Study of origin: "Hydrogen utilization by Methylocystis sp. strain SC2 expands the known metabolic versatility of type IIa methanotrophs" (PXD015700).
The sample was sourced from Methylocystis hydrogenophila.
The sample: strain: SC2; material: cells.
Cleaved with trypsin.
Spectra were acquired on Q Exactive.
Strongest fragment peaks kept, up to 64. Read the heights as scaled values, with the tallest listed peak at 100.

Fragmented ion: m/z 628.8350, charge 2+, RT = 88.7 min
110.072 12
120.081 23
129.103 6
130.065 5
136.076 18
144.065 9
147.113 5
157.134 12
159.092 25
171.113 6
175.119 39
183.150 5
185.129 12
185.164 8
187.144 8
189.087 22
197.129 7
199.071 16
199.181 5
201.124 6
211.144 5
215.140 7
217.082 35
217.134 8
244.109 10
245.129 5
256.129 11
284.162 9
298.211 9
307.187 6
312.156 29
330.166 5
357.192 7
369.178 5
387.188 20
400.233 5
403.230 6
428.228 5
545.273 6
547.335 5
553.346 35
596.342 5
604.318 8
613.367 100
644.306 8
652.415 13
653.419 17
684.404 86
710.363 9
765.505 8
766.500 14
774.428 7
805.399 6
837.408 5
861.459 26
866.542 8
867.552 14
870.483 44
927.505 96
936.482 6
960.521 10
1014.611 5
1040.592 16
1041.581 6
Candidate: DTLGWAPILDR
How sure: 0.99
Next best: n/a
Modified residues: none; Formula: C57H89N15O17; Theoretical neutral mass: 1255.6561 Da; Cleavages seen: 7 of 10; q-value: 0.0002; Order not fixed by the main ion series: D1-T2, P7-I8, L9-D10
Fragment annotation: 159.09 = imm(W) | 171.11 = int. LG | 175.12 = y1 | 183.15 = int. PI-CO | 187.14 = int. TL-CO | 189.09 = a2 | 197.13 = int. TL-H2O | 199.07 = b2-H2O | 211.14 = int. PI | 215.14 = int. TL | 217.08 = b2 | 244.11 = int. GW | 307.19 = y5^2 | 312.16 = b3-H2O | 330.17 = b3 | 357.19 = int. LGW | 369.18 = b4-H2O | 387.19 = b4 | 403.23 = y3 | 428.23 = int. LGWA | 596.34 = y5-NH3 | 613.37 = y5 | 644.31 = b6 | 684.40 = y6 | 870.48 = y7 | 927.51 = y8 | 1040.59 = y9